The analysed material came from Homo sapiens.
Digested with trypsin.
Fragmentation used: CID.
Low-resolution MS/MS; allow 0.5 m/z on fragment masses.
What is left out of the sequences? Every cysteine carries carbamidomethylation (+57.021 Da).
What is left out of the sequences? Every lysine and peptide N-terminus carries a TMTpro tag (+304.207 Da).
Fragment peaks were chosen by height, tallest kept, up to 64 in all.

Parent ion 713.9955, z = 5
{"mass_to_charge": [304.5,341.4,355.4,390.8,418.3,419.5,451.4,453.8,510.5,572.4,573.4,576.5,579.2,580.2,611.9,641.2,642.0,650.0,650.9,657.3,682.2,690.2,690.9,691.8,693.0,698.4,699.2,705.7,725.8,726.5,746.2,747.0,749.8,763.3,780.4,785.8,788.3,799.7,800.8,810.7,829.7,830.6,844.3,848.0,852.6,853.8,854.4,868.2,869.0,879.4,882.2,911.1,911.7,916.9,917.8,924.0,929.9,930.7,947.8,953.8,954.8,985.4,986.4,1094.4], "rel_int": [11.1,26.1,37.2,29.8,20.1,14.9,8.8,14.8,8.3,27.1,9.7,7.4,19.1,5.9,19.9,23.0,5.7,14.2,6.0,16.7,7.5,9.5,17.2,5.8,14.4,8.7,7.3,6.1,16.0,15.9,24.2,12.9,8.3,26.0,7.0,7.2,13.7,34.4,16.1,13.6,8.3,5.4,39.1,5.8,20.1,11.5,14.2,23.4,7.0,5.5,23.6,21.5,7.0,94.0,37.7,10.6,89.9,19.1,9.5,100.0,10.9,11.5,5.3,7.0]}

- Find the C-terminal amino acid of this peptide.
  Arginine, i.e. R.

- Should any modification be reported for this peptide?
  No, none.

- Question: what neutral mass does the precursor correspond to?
  It comes to 3564.941 Da, via (m/z − 1.00728) × 5.

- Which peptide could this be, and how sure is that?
  LPGHAGSINEVAFHPDEPIIISASSDKR
Assignment confidence: high

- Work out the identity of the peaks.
  y2^2+ (304.5), b4^2+ (355.4), b5^2+ (390.8), b1 (418.3), b3 (572.4), b3 isotope (573.4), b9^2+ (576.5), b10^2+ or y9^2+ (641.2), y15^3+ (657.3), b17^3+ (693.0), y11^2+ (746.2), b5 (780.4), b13^2+ (799.7), y12^2+ (810.7), b14^2+ or y13^2+ (868.2), y14^2+ or b15^2+ (916.9), y23^3+ (929.9), y15^2+ (985.4), y17^2+ (1094.4)

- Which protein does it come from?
  U5 small nuclear ribonucleoprotein 40 kDa protein (SNRNP40, Q96DI7), residues 323 to 350.

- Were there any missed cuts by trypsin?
  n = 1; after K27.

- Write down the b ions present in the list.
  b1, b3, b4, b5, b9, b13 and b17.